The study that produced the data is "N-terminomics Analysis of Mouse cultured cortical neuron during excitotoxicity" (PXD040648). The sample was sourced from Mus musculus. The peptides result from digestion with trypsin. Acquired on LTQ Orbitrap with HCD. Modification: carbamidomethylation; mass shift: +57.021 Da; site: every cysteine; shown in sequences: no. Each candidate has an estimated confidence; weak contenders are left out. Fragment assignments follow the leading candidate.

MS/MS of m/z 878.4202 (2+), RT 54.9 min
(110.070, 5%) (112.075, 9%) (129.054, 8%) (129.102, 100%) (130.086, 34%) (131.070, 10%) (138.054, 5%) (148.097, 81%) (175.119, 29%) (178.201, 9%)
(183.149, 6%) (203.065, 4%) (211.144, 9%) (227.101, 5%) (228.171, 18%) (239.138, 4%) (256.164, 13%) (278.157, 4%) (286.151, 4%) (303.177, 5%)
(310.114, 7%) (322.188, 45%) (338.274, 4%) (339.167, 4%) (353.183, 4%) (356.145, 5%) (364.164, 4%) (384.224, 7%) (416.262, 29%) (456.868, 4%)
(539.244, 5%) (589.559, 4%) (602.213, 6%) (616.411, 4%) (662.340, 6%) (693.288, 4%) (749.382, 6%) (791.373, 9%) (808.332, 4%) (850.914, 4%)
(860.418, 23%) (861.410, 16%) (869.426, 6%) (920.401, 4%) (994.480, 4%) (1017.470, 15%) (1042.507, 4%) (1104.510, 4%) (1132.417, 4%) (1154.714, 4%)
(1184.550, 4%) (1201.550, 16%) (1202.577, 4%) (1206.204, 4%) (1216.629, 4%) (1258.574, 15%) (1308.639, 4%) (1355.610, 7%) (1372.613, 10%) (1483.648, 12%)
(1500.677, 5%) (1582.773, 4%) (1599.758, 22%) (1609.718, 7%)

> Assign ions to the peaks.
a(1) = 129.102, y(1) = 175.119, internal-PE = 227.101, a(2) = 228.171, b(2)-NH3 = 239.138, b(2) = 256.164, y(2)-NH3 = 286.151, y(2) = 303.177, internal-GPSP = 339.167, internal-PEE = 356.145, b(3) = 384.224, y(3) = 416.262, internal-PEEMD = 602.213, y(5) = 662.340, y(6) = 791.373, precursor-H2O^2 = 869.426, y(7) = 920.401, y(8) = 1017.470, y(9) = 1104.510, y(10) = 1201.550, y(11) = 1258.574, y(12)-NH3 = 1355.610, y(12) = 1372.613, y(13)-NH3 = 1483.648, y(13) = 1500.677, y(14) = 1599.758

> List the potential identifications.
(+28.03)-QVQNGPSPEEMDIQR, 0.90

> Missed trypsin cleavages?
There are none.

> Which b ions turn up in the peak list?
b2 and b3.